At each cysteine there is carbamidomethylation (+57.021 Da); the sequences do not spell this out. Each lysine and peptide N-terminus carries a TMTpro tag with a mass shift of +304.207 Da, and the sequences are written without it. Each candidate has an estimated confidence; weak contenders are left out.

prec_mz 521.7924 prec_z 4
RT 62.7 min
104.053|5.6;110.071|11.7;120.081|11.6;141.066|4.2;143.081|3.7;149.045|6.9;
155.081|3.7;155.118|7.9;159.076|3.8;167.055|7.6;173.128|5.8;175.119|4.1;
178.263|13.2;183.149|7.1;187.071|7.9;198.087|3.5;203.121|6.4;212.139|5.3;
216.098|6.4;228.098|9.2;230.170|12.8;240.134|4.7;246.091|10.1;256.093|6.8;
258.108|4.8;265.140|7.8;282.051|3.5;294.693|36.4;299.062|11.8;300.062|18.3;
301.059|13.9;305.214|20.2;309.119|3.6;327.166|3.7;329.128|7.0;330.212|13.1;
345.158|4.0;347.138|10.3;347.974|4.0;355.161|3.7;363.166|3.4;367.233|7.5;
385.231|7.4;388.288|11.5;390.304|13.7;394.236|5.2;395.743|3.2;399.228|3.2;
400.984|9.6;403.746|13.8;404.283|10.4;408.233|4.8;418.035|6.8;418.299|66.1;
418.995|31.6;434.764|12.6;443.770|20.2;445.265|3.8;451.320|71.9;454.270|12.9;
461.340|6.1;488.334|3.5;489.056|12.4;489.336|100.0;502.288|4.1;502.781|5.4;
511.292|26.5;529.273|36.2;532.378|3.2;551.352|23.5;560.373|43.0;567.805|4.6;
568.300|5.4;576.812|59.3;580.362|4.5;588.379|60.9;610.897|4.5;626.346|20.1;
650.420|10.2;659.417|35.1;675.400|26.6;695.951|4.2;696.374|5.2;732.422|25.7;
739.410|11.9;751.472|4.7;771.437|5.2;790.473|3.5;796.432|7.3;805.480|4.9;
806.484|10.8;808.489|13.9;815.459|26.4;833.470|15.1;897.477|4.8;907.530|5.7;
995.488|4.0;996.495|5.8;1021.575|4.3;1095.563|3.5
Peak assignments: 489.34 -> b2 | 451.32 -> y1 | 418.30 -> b1 | 588.38 -> y2 | 576.81 -> y7²⁺ | 560.37 -> b3 | 294.69 -> y2²⁺ | 659.42 -> y3 | 675.40 -> b4 | 511.29 -> y6²⁺ | 815.46 -> b6-H2O | 732.42 -> b5 | 305.21 -> intact tag | 626.35 -> y8²⁺ | 833.47 -> b6 | 403.75 -> y4²⁺ | 390.30 -> a1 | 330.21 -> y3²⁺ | 454.27 -> y5²⁺ | 110.07 -> immonium H | 120.08 -> immonium F | 806.48 -> y4 | 347.14 -> int(MNT) | 246.09 -> int(MN) | 187.07 -> int(AD) | 329.13 -> int(MNT-H2O) | 216.10 -> int(NT) | 461.34 -> a2 | 907.53 -> y5 | 104.05 -> immonium M | 568.30 -> y7-NH3²⁺ | 502.78 -> y6-NH3²⁺ | 696.37 -> y10-H2O²⁺ | 805.48 -> a6 | 258.11 -> int(AAD) | 567.81 -> y7-H2O²⁺ | 1021.58 -> y6 | 141.07 -> int(GT-H2O) | 502.29 -> y6-H2O²⁺ | 345.16 -> int(VMN) | 159.08 -> int(GT) | 445.27 -> y5-H2O²⁺ | 143.08 -> int(AA) | 198.09 -> int(NT-H2O) | 363.17 -> int(NTF) | 532.38 -> a3
Rank 1: LAADGTVMNTFAHK
Probability: 99%
Chemical formula: C80[13C]14H152N20[15N]4O26S
Calculated monoisotopic mass: 2083.1381 Da
Precursor mass error: +1.1 ppm
Matched intensity: 64%
From protein: Heat shock protein beta-7 (Hspb7, P35385)
Taxon: Mus musculus
Order not shown by the fragments: none

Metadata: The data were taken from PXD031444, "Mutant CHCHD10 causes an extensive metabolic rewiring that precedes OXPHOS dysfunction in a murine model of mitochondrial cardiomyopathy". Organism of origin: Mus musculus. Proteins were digested with trypsin. Mass spectrometer Orbitrap Fusion Lumos, fragmentation HCD.